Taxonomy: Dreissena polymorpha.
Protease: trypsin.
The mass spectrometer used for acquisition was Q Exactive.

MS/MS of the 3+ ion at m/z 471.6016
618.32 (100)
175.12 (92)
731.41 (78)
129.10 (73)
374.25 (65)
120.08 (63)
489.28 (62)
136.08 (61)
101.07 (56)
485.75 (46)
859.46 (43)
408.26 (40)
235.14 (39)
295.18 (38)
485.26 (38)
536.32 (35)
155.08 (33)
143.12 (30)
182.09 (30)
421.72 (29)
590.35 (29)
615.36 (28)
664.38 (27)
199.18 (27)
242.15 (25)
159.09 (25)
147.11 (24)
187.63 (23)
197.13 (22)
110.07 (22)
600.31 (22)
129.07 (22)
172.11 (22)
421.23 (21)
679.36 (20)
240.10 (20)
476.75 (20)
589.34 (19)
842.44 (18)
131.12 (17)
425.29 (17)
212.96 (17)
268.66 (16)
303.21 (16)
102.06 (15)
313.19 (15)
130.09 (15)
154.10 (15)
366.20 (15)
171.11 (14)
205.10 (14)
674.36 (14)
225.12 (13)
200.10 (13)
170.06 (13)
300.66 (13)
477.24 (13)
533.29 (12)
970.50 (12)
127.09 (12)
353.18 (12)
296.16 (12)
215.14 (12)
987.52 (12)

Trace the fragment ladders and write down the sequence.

The precursor is at m/z 471.6016, its charge is 3+, and its neutral mass is 1411.783 Da.

y-ion ladder, read starting at the C-terminus, from H2O plus a proton (19.018):
y1 175.12: +156.10 = R
y2 303.21: +128.09 = K
y3 374.25: +71.04 = A
y4 489.28: +115.03 = D
y5 618.32: +129.04 = E
y6 731.41: +113.09 = L/I
y7 859.46: +128.05 = Q
y8 987.52: +128.06 = Q
The whole peptide (MH+) lies 425.27 above the last y ion, matching residues left unassigned

Starting from a proton (1.007), the b series reads from the N-terminus:
b2 200.10: +199.09 = a gap, perhaps A + Q
b3 313.19: +113.09 = L/I

b 313.19 plus y 987.52 differs from the neutral mass plus two protons by 113.09 = L/I

Sequence with mass gaps: <199.09>LLQQLEDAKR. Mass does not tell L from I, so L stands for either.

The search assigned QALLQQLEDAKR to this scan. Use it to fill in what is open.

QA accounts for the 199.09 gap (calc. 199.096).
The peptide's calculated mass is 1411.778 Da.

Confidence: 99%
Labelled peaks:
* 101.07 = a1
* 102.06 = imm E
* 172.11 = a2
* 175.12 = y1
* 182.09 = b2-H2O
* 187.63 = y3²⁺
* 200.10 = b2
* 242.15 = int LQ
* 295.18 = b3-H2O
* 296.16 = b3-NH3
* 300.66 = y5-H2O²⁺
* 303.21 = y2
* 313.19 = b3
* 366.20 = y6²⁺
* 374.25 = y3
* 408.26 = b4-H2O
* 421.23 = y7-H2O²⁺
* 421.72 = y7-NH3²⁺
* 485.26 = y8-H2O²⁺
* 485.75 = y8-NH3²⁺
* 489.28 = y4
* 536.32 = b5-H2O
* 600.31 = y5-H2O
* 618.32 = y5
* 664.38 = b6-H2O
* 731.41 = y6
* 842.44 = y7-NH3
* 859.46 = y7
* 970.50 = y8-NH3
* 987.52 = y8